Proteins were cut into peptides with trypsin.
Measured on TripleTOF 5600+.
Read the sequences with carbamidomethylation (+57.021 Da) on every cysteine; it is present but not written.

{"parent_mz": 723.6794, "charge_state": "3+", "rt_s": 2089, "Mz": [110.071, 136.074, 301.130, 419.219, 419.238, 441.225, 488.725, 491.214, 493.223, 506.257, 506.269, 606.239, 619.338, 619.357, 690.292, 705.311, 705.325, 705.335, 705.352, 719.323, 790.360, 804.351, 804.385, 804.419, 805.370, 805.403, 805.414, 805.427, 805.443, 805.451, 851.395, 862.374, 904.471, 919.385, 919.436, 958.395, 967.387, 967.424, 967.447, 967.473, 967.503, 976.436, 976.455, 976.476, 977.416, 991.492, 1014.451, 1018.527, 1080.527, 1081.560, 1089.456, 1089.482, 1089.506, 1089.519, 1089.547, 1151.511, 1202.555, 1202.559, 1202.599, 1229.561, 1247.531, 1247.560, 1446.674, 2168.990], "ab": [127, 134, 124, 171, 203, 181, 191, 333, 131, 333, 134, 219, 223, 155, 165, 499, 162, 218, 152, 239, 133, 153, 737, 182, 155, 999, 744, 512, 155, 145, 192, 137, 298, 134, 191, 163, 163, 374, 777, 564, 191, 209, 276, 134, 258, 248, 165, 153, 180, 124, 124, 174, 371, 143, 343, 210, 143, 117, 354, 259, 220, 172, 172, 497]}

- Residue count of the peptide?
  18 residues.

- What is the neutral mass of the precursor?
  Applying (m/z − 1.00728) × 3 yields 2168.016 Da.

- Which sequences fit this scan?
  HYFQNTQGLIYVVDSNDR 0.99

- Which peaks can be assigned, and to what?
  imm(H) at 110.071, imm(Y) at 136.074, b(2) at 301.130, b(8)++ at 488.725, y(4) at 491.214, y(5) at 606.239, b(5) at 690.292, y(6) at 705.311, y(7) at 804.385, y(8) at 967.447, b(8) at 976.436, y(9) at 1080.527, b(9) at 1089.506, b(10) at 1202.599